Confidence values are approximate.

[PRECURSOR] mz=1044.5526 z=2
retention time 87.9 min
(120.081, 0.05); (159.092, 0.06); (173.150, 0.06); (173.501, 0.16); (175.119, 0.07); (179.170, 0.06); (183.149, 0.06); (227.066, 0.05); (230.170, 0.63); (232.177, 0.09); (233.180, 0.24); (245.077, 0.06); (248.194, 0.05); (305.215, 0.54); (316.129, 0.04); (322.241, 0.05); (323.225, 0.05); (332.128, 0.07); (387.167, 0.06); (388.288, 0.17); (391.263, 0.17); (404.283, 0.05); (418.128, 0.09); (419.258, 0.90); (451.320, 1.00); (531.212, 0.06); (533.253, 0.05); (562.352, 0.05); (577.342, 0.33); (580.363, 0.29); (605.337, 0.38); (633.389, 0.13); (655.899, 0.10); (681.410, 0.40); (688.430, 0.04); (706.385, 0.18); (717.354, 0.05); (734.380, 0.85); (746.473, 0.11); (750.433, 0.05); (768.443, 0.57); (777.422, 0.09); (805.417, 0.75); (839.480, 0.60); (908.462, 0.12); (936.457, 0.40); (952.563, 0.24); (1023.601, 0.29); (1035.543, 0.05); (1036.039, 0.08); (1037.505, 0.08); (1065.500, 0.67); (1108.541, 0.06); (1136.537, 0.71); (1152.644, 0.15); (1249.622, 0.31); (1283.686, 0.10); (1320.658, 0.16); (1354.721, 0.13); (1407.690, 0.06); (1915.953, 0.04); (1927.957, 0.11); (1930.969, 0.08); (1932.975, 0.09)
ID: [TMTpro]-NWEAMEALASTEK[TMTpro]
Probability: 0.99
Elemental formula: C79[13C]14H148N18[15N]4O29S
Calculated monoisotopic mass: 2087.0854 Da
Explained intensity: 80%
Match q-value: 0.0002
Protein's organism: Rattus norvegicus
Observed mass: 2087.091 Da
Peak identities:
(120.081, 0.05) <?>; (159.092, 0.06) <immonium W>; (173.150, 0.06) <?>; (173.501, 0.16) <?>; (175.119, 0.07) <?>; (179.170, 0.06) <?>; (183.149, 0.06) <?>; (227.066, 0.05) <?>; (230.170, 0.63) <?>; (232.177, 0.09) <?>; (233.180, 0.24) <?>; (245.077, 0.06) <?>; (248.194, 0.05) <?>; (305.215, 0.54) <tag ion>; (316.129, 0.04) <int(WE)>; (322.241, 0.05) <?>; (323.225, 0.05) <?>; (332.128, 0.07) <int(EAM)>; (387.167, 0.06) <int(WEA)>; (388.288, 0.17) <?>; (391.263, 0.17) <a1>; (404.283, 0.05) <?>; (418.128, 0.09) <?>; (419.258, 0.90) <b1>; (451.320, 1.00) <y1>; (531.212, 0.06) <?>; (533.253, 0.05) <?>; (562.352, 0.05) <y2-H2O>; (577.342, 0.33) <a2>; (580.363, 0.29) <y2>; (605.337, 0.38) <b2>; (633.389, 0.13) <?>; (655.899, 0.10) <?>; (681.410, 0.40) <y3>; (688.430, 0.04) <?>; (706.385, 0.18) <a3>; (717.354, 0.05) <b3-NH3>; (734.380, 0.85) <b3>; (746.473, 0.11) <?>; (750.433, 0.05) <y4-H2O>; (768.443, 0.57) <y4>; (777.422, 0.09) <a4>; (805.417, 0.75) <b4>; (839.480, 0.60) <y5>; (908.462, 0.12) <a5>; (936.457, 0.40) <b5>; (952.563, 0.24) <y6>; (1023.601, 0.29) <y7>; (1035.543, 0.05) <parent-H2O++>; (1036.039, 0.08) <parent-NH3++>; (1037.505, 0.08) <a6>; (1065.500, 0.67) <b6>; (1108.541, 0.06) <a7>; (1136.537, 0.71) <b7>; (1152.644, 0.15) <y8>; (1249.622, 0.31) <b8>; (1283.686, 0.10) <y9>; (1320.658, 0.16) <b9>; (1354.721, 0.13) <y10>; (1407.690, 0.06) <b10>; (1915.953, 0.04) <?>; (1927.957, 0.11) <?>; (1930.969, 0.08) <?>; (1932.975, 0.09) <?>

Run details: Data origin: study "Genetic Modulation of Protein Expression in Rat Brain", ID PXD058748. The sample analysed here came from Rattus norvegicus. Experimental condition: material: whole brain. Digest: trypsin. MS2 spectra: HCD, acquired on Orbitrap Fusion.